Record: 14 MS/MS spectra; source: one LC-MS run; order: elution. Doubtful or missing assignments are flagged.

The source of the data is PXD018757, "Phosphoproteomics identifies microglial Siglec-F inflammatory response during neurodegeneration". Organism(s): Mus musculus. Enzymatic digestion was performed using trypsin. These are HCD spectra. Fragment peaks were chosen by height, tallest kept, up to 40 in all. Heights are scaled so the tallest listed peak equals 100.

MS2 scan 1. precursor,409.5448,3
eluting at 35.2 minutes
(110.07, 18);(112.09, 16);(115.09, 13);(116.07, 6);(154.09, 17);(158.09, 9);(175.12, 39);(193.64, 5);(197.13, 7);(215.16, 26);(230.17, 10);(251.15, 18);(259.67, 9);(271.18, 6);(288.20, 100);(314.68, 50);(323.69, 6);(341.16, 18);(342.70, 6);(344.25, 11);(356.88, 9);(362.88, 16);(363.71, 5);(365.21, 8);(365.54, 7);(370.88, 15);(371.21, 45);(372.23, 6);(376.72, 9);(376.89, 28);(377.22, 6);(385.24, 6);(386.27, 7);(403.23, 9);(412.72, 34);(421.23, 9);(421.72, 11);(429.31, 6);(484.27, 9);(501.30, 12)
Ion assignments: 175.12 = y1, 288.20 = y2, 403.23 = y3, 386.27 = b1, 193.64 = b1²⁺, 501.30 = b2, 251.15 = b2²⁺, 158.09 = y1-NH3, 271.18 = y2-NH3, 314.68 = y5-H3PO4²⁺, 484.27 = b2-NH3, 363.71 = b4-H3PO4²⁺, 421.23 = b5-H3PO4²⁺, 376.89 = prec-H3PO4³⁺, 112.09 = immonium R-NH3, 230.17 = whole tag
Candidate: (tmt)-RDS(ph)RDIR, 70% / another sequence or form, 30%
Measured neutral mass: 1225.613 Da

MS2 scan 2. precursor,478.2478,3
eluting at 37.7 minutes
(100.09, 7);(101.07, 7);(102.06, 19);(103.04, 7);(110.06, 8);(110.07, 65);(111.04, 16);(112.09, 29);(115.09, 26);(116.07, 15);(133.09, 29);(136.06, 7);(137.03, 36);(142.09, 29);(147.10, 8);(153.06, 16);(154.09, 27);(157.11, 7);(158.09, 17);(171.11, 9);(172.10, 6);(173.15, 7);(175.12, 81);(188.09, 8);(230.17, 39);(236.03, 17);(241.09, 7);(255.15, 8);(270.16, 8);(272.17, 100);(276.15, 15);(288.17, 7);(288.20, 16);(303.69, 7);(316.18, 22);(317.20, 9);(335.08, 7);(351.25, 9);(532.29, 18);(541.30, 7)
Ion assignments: nothing assigned
Candidate: not identified
Measured neutral mass: 1431.722 Da

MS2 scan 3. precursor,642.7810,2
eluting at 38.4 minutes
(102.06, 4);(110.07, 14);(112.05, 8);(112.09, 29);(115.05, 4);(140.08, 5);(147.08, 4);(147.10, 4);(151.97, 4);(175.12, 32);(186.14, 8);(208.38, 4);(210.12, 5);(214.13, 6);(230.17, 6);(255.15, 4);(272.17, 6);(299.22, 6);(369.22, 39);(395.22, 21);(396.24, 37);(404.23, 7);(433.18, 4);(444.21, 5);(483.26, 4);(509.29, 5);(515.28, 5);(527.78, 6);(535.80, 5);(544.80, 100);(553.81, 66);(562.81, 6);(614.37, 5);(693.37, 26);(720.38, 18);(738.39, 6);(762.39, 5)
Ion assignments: nothing assigned
Candidate: no peptide assigned
Measured neutral mass: 1283.547 Da

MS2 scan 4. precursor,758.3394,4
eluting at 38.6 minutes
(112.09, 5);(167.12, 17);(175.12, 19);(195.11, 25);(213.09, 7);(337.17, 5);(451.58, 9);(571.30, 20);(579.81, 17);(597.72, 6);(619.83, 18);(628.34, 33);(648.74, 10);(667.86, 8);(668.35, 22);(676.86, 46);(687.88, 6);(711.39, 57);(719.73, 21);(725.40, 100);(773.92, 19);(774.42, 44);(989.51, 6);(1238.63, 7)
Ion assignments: nothing assigned
Candidate: none found
Measured neutral mass: 3029.328 Da

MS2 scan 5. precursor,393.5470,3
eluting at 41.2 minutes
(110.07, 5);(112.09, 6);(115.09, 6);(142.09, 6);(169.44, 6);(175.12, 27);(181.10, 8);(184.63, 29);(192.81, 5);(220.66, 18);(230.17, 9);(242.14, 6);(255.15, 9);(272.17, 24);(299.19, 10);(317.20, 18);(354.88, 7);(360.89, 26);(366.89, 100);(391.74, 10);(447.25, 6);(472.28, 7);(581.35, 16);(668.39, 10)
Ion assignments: nothing assigned
Candidate: unassigned
Measured neutral mass: 1177.619 Da

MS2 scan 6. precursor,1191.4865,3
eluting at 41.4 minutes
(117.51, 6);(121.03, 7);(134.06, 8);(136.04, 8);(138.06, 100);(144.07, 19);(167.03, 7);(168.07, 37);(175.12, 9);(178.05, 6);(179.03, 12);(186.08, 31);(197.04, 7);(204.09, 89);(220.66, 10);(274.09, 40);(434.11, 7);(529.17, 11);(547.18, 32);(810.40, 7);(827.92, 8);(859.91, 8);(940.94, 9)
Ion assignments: nothing assigned
Candidate: unassigned
Measured neutral mass: 3571.438 Da

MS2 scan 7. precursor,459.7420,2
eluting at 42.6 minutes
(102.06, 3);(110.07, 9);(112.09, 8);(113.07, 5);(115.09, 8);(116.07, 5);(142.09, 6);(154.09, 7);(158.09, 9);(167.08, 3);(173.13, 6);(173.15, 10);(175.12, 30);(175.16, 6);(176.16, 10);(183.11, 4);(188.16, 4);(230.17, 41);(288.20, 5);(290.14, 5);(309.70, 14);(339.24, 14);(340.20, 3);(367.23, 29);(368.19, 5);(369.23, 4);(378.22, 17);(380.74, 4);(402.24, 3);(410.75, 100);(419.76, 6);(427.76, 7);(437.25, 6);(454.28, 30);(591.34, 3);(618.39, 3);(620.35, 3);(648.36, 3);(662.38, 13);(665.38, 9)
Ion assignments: nothing assigned
Candidate: no peptide assigned
Measured neutral mass: 917.469 Da

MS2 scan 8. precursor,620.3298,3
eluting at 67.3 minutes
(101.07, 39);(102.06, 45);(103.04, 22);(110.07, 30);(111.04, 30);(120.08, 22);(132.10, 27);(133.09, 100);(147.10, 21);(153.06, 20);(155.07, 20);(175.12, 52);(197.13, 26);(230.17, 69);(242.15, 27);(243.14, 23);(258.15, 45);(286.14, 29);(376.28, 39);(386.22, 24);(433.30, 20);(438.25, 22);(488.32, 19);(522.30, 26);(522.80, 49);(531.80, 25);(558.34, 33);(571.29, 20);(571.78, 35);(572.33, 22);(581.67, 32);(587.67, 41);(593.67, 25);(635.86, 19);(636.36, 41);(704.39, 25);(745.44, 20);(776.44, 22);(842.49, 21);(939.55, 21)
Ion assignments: nothing assigned
Candidate: unidentified
Measured neutral mass: 1857.968 Da

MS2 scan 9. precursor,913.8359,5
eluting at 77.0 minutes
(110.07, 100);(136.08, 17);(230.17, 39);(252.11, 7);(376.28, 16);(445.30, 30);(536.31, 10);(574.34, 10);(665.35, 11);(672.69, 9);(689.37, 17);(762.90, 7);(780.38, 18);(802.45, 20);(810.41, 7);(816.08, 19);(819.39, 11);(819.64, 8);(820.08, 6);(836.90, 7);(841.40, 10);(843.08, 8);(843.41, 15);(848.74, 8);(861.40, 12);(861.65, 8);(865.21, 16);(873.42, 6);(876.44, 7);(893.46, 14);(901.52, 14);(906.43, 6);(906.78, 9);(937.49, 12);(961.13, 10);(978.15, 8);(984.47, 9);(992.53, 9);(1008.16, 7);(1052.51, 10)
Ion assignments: nothing assigned
Candidate: no confident match
Measured neutral mass: 4564.143 Da

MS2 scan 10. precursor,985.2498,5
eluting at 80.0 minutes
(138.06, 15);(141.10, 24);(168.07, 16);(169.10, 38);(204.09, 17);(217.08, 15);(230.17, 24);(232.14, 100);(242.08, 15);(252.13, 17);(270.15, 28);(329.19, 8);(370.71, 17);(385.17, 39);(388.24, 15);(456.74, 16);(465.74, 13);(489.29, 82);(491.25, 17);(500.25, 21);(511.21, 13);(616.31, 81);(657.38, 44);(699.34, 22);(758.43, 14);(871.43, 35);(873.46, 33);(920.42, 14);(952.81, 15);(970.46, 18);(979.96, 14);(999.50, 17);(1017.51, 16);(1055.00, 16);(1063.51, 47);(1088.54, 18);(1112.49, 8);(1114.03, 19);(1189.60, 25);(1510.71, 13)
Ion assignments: nothing assigned
Candidate: no peptide assigned
Measured neutral mass: 4921.213 Da

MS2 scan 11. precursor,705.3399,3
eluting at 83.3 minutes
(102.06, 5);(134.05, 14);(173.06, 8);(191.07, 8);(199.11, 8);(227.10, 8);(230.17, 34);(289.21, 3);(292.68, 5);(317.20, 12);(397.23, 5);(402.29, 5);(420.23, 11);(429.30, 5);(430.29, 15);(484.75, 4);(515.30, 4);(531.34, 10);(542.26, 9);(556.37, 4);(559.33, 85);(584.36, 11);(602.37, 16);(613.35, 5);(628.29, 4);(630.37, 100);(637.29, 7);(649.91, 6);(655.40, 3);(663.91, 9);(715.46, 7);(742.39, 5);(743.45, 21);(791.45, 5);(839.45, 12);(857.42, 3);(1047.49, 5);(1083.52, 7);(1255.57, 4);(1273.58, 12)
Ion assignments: 134.05 = y1, 191.07 = y2, 317.20 = b1, 430.29 = b2, 559.33 = b3, 630.37 = b4, 743.45 = b5, 663.91 = b8²⁺, 173.06 = y2-H2O, 655.40 = b8-NH3²⁺, 791.45 = b11-H3PO4²⁺, 289.21 = a1, 402.29 = a2, 531.34 = a3, 602.37 = a4, 715.46 = a5, 199.11 = internal PE-CO, 227.10 = internal PE, 429.30 = internal K(tmt)A, 584.36 = internal PEK(tmt), 102.06 = immonium E, 230.17 = whole tag
Candidate: (tmt)-SLEAIPEK(tmt)AS(ph)DENGD picked at isotope +1, 90%
Modifications: a TMT 6/10/11-plex tag on the N-terminus, a TMT 6/10/11-plex tag on K8 and phosphorylation on S10; Intensity explained: 78%; Measured neutral mass: 2112.998 Da (M+1 peak); Order not fixed by the main ion series: P6-K8, A9-N13

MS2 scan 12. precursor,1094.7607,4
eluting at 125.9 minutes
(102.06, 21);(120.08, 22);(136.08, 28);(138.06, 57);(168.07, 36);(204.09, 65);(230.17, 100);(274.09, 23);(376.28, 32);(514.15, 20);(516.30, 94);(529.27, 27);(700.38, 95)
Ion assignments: nothing assigned
Candidate: no peptide assigned
Measured neutral mass: 4375.014 Da

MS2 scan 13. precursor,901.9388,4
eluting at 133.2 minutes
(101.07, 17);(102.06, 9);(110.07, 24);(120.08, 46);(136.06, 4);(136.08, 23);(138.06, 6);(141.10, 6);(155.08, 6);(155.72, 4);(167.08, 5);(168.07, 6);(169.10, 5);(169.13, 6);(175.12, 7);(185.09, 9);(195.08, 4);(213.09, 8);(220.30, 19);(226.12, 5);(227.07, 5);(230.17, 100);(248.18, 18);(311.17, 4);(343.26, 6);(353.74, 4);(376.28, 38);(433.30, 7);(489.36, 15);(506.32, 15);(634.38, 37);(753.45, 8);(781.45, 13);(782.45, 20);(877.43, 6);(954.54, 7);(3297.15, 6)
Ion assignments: nothing assigned
Candidate: unknown
Measured neutral mass: 3603.726 Da

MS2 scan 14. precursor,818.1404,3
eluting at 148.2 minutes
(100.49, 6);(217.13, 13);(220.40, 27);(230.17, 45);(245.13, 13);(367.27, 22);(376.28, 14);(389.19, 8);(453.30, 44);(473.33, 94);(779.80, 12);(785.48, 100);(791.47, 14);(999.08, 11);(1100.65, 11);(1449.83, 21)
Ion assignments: nothing assigned
Candidate: none found
Measured neutral mass: 2451.399 Da